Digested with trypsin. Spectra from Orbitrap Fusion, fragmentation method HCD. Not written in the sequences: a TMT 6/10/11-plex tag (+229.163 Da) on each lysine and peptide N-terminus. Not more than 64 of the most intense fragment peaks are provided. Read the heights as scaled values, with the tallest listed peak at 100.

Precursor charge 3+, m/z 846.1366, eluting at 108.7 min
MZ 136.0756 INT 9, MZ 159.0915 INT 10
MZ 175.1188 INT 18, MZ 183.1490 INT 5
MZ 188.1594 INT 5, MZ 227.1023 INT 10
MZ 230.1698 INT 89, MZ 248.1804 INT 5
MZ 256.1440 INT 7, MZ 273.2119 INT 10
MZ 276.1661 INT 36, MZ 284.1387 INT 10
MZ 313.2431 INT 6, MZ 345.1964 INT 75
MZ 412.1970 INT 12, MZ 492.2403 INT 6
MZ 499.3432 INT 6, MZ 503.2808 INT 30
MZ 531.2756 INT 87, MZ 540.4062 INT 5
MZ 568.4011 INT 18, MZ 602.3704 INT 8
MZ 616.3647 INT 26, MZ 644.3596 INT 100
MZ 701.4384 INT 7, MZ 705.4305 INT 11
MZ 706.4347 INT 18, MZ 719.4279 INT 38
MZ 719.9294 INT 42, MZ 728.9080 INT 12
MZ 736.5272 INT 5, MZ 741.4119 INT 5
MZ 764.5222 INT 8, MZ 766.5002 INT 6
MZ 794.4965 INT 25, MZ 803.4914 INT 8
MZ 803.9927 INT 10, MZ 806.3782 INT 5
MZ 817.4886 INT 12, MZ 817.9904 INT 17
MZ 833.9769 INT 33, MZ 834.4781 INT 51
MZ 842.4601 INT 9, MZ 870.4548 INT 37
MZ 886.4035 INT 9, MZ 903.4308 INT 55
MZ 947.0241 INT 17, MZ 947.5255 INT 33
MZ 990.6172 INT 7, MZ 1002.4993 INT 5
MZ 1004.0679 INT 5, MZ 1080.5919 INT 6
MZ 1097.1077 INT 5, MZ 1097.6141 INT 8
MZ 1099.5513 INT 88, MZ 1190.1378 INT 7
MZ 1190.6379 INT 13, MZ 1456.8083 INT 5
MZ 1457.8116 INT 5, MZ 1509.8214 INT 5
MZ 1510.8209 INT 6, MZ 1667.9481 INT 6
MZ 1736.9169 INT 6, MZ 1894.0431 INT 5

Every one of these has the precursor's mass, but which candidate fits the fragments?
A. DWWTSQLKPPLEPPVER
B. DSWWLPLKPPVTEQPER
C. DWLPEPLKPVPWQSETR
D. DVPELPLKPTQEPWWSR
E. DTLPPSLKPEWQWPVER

C, DWLPEPLKPVPWQSETR. Matched fragment ions of the b and y series: 3 for A, 2 for B, 19 for C, 2 for D and 2 for E.

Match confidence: 0.99
Annotated peaks: 175.1188 -> y1 +R, 276.1661 -> y2 +T, 492.2403 -> y4 +SE, 806.3782 -> y6 +WQ, 903.4308 -> y7 +P, 1002.4993 -> y8 +V, 1099.5513 -> y9 +P, 1456.8083 -> y10 +K, 728.9080 -> y10++, 833.9769 -> y12++ +PL, 947.0241 -> y14++ +PE, 345.1964 -> b1 +D, 531.2756 -> b2 +W, 644.3596 -> b3 +L, 741.4119 -> b4 +P, 870.4548 -> b5 +E, 1080.5919 -> b7 +PL, 719.4279 -> b8++ +K, 817.4886 -> b10++ +PV, 886.4035 -> y7-NH3, 503.2808 -> a2, 616.3647 -> a3, 842.4601 -> a5, 227.1023 -> internal PE, 256.1440 -> internal PW-CO, 284.1387 -> internal PW, 412.1970 -> internal PWQ, 568.4011 -> internal PLK, 764.5222 -> internal PLKPV, 794.4965 -> internal PEPLK, 159.0915 -> imm(W), 230.1698 -> whole tag, 719.9294 -> b8++ M+1, 817.9904 -> b10++ M+1, 834.4781 -> y12++ M+1, 947.5255 -> y14++ M+1, 1457.8116 -> y10 M+1